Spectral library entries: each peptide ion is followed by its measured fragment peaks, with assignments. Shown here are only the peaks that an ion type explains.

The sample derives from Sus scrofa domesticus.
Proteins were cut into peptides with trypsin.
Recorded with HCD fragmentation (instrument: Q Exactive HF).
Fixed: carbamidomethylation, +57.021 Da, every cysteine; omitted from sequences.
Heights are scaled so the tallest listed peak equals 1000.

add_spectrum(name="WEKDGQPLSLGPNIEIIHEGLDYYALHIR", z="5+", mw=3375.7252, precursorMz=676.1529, peaks=[
    (240.133, 127, "int(EK-H2O)"),
    (243.134, 190, "int(IE)"),
    (251.150, 162, "int(IH)"),
    (258.145, 200, "int(EK)"),
    (267.108, 125, "int(HE)"),
    (269.125, 216, "int(GPN)"),
    (280.167, 303, "int(PLS-H2O)"),
    (288.204, 209, "y2+"),
    (298.176, 253, "int(PLS)"),
    (305.195, 120, "y5++"),
    (316.130, 163, "b2+"),
    (325.188, 139, "int(PNI)"),
    (364.156, 153, "b6-NH3++"),
    (382.210, 202, "int(LGPN)"),
    (412.187, 228, "b7-H2O++"),
    (412.681, 368, "b7-NH3++"),
    (421.198, 315, "b7++"),
    (425.263, 689, "y3+"),
    (429.211, 265, "int(KDGQ)"),
    (454.229, 158, "int(PNIE)"),
    (512.255, 160, "b9-H2O++"),
    (512.743, 133, "b9-NH3++"),
    (538.348, 642, "y4+"),
    (609.385, 1000, "y5+"),
    (666.349, 129, "y11-H2O++"),
    (722.717, 460, "y18+++"),
    (723.051, 690, "y18+++ M+1"),
    (727.302, 315, "b6-NH3+"),
    (741.723, 311, "y19+++"),
    (743.878, 706, "y12++"),
    (772.447, 705, "y6+"),
    (779.411, 153, "y20+++"),
    (800.420, 459, "y13++"),
    (856.959, 339, "y14++"),
    (857.463, 442, "y14++ M+1"),
    (912.468, 270, "y15-H2O++"),
    (921.486, 833, "y15++"),
    (935.510, 647, "y7+"),
    (978.019, 368, "y16++"),
    (978.522, 497, "y26+++"),
    (1035.044, 230, "y17++"),
    (1035.551, 487, "y17++ M+1"),
    (1050.534, 509, "y8+"),
    (1083.573, 425, "y18++"),
    (1112.086, 479, "y19++"),
    (1163.613, 179, "y9+"),
    (1220.644, 950, "y10+"),
    (1331.681, 128, "y11-H2O+"),
    (1349.690, 784, "y11+"),
    (1486.745, 507, "y12+"),
    (1599.812, 146, "y13+")
])
Confidence: 0.99

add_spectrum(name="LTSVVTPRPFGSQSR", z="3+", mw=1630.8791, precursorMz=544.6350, peaks=[
    (120.081, 46, "Imm-F"),
    (158.092, 44, "y1-NH3+"),
    (175.119, 177, "y1+"),
    (187.144, 251, "a2+"),
    (197.129, 92, "b2-H2O+"),
    (215.140, 141, "b2+"),
    (284.160, 111, "b3-H2O+"),
    (458.739, 82, "y8-H2O++"),
    (507.760, 53, "y9-NH3++"),
    (516.274, 185, "y9++"),
    (558.287, 38, "y10-NH3++"),
    (566.796, 193, "y10++"),
    (607.329, 88, "y11-H2O++"),
    (607.822, 47, "y11-NH3++"),
    (616.331, 591, "y11++"),
    (642.333, 50, "int(PRPFGS)"),
    (665.864, 173, "y12++"),
    (709.382, 1000, "y13++"),
    (759.906, 306, "y14++"),
    (778.385, 205, "y7+"),
    (916.468, 52, "y8-H2O+"),
    (1115.564, 56, "y10-NH3+")
])
Confidence: 0.99

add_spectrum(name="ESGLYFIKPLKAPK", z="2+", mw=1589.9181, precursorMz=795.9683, peaks=[
    (120.081, 45, "Imm-F"),
    (129.103, 371, "y1-H2O+"),
    (130.086, 47, "y1-NH3+"),
    (136.076, 165, "Imm-Y"),
    (147.113, 186, "y1+"),
    (169.097, 61, "int(AP)"),
    (183.149, 33, "int(PL-CO)"),
    (189.087, 29, "a2+"),
    (199.071, 69, "b2-H2O+"),
    (211.144, 34, "int(PL)"),
    (217.082, 34, "b2+"),
    (226.155, 261, "y2-H2O+"),
    (242.187, 97, "int(IK)"),
    (244.166, 1000, "y2+"),
    (249.159, 32, "int(LY-CO)"),
    (256.093, 181, "b3-H2O+"),
    (258.145, 76, "int(SGL)"),
    (274.103, 376, "b3+"),
    (277.156, 41, "int(LY)"),
    (283.145, 91, "int(YF-CO)"),
    (297.194, 51, "y3-H2O+"),
    (311.139, 152, "int(YF)"),
    (315.203, 308, "y3+"),
    (334.177, 68, "int(GLY)"),
    (339.240, 254, "int(IKP)"),
    (359.193, 297, "a4+"),
    (369.178, 224, "b4-H2O+"),
    (387.188, 180, "b4+"),
    (410.278, 201, "int(PLKA)"),
    (424.226, 64, "int(LYF)"),
    (443.300, 75, "y4+"),
    (467.337, 69, "int(KPLK)"),
    (481.243, 35, "int(GLYF)"),
    (521.346, 101, "y9++"),
    (522.259, 70, "a5+"),
    (532.241, 221, "b5-H2O+"),
    (550.257, 106, "b5+"),
    (602.878, 134, "y10++"),
    (653.435, 513, "y6+"),
    (665.385, 59, "b12-H2O++"),
    (669.325, 66, "a6+"),
    (679.311, 136, "b6-H2O+"),
    (687.931, 70, "y12++"),
    (697.323, 137, "b6+"),
    (731.444, 35, "y13++"),
    (781.529, 389, "y7+"),
    (782.407, 34, "a7+"),
    (786.962, 226, "precursor-H2O++"),
    (792.394, 49, "b7-H2O+"),
    (810.404, 69, "b7+"),
    (894.612, 307, "y8+"),
    (1041.686, 405, "y9+"),
    (1148.628, 29, "b10+"),
    (1204.741, 309, "y10+"),
    (1329.758, 147, "b12-H2O+"),
    (1347.773, 179, "b12+")
])
Confidence: 0.99